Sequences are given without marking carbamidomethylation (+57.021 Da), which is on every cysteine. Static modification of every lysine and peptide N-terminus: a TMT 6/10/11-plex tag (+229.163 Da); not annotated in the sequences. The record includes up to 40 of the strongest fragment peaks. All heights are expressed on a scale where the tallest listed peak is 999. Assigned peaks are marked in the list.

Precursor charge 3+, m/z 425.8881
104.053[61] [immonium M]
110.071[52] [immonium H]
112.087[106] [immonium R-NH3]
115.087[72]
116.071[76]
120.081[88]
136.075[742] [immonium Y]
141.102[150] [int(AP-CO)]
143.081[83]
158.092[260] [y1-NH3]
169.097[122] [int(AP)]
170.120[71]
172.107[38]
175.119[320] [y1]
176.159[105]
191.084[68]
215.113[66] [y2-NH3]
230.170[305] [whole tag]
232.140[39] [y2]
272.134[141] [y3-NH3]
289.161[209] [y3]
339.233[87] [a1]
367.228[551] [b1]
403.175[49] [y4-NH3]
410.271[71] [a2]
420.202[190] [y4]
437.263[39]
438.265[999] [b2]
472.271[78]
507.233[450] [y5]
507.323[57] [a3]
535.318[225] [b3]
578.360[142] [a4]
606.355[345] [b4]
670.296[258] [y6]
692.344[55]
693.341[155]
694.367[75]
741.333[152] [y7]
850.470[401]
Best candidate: HAPAYSMGGR (0.99)
Elemental formula: C52[13C]4H87N16[15N]O15S | Calculated mass: 1274.6393 Da | Bond coverage: 9 of 9 | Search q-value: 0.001 | Source protein: Uncharacterized protein (NEMVEDRAFT_v1g243823, A7S9T2) | Neutral mass: 1274.642 Da | Order not fixed by the main ion series: none

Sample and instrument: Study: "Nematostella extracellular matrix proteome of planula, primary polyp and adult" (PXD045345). Sample source (organism): Nematostella vectensis. Sample conditions: material: decellularized mesoglea (extracellular matrix). Digestion enzyme: trypsin. Measured on Q Exactive.